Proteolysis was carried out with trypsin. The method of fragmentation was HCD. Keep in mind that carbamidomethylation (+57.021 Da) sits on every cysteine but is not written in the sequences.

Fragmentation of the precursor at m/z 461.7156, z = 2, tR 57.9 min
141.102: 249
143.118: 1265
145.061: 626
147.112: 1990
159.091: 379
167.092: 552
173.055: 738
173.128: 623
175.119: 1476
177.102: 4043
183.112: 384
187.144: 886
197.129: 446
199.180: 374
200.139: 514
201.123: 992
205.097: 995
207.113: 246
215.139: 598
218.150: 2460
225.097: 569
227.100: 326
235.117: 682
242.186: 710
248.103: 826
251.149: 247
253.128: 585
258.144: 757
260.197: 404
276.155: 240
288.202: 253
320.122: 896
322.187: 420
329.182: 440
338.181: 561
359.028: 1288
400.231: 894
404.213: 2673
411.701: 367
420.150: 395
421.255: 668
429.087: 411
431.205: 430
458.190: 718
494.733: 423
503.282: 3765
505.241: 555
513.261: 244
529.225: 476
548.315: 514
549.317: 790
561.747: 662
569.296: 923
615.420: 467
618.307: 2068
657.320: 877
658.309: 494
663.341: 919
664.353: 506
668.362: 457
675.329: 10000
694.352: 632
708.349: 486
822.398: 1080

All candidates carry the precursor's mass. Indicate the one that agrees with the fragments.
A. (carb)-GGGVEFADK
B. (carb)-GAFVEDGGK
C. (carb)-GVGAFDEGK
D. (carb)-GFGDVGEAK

(carb)-GFGDVGEAK, choice D. Ion types: b and y; matched: 4 for A, 3 for B, 3 for C and 10 for D.

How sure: confident, 99%
Annotation:
- y(1), 147.11
- y(2), 218.15
- y(4), 404.21
- y(5), 503.28
- y(6), 618.31
- y(7), 675.33
- y(8), 822.40
- y(8)^2+, 411.70
- b(2), 248.10
- b(4), 420.15
- y(2)-18, 200.14
- y(2)-17, 201.12
- y(3)-18, 329.18
- y(7)-18, 657.32
- y(7)-17, 658.31
- int(GD-28), 145.06
- int(GD), 173.06
- int(FG-28), 177.10
- int(FG), 205.10
- int(FGD), 320.12